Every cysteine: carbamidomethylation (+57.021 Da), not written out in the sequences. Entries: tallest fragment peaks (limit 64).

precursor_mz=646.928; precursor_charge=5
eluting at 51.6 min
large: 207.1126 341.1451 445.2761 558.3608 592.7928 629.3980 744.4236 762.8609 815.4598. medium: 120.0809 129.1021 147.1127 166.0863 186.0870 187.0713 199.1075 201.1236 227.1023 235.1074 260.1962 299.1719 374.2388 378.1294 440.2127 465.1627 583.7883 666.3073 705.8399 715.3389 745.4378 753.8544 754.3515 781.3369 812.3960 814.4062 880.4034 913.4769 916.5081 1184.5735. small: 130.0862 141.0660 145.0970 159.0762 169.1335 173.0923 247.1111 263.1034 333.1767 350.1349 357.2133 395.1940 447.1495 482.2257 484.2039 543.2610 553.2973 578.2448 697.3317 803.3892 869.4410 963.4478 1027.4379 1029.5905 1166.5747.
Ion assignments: 120.0809 [imm F]; 129.1021 [b2^2]; 130.0862 [y1-NH3]; 145.0970 [internal TA-CO]; 147.1127 [y1]; 159.0762 [internal AD-CO]; 173.0923 [internal TA]; 186.0870 [internal AN]; 187.0713 [internal AD]; 199.1075 [internal EP-CO]; 201.1236 [internal LS]; 207.1126 [internal SF-CO]; 227.1023 [internal EP]; 235.1074 [internal SF]; 260.1962 [y2]; 263.1034 [internal FD]; 299.1719 [internal LAN]; 341.1451 [internal PEN]; 350.1349 [internal SFD]; 357.2133 [y3-NH3]; 374.2388 [y3]; 378.1294 [internal FDD]; 440.2127 [internal VPEN]; 445.2761 [y4]; 465.1627 [internal SFDD]; 484.2039 [internal PVGDD]; 543.2610 [b10^2]; 553.2973 [internal PENVL]; 558.3608 [y5]; 583.7883 [b11-H2O^2]; 592.7928 [b11^2]; 629.3980 [y6]; 697.3317 [b13-NH3^2]; 705.8399 [b13^2]; 744.4236 [y7]; 753.8544 [b14-H2O^2]; 754.3515 [b14-NH3^2]; 762.8609 [b14^2]; 803.3892 [b15-H2O^2]; 812.3960 [b15^2]; 815.4598 [y8]; 869.4410 [b8]; 916.5081 [y9]; 1029.5905 [y10]; 1166.5747 [b11-H2O]; 1184.5735 [b11]
Top candidate: KKEPVGDDESVPENVLSFDDLTADALANLK at M+1
Est. probability: 0.90
Modifications: none | Chemical formula: C140H225N35O52 | Theoretical neutral mass: 3228.6038 Da | Cleavages seen: 17 of 29 | Source protein: Serine--tRNA ligase, cytoplasmic (SARS1, P49591) | Position in protein: 70-99 | Species: Homo sapiens | Stretches of unproven order: E3-D8, E9-S10, P12-E13, L16-D20

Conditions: Sample organism: Homo sapiens. Proteins were cut into peptides with trypsin. For these spectra the fragmentation method was HCD.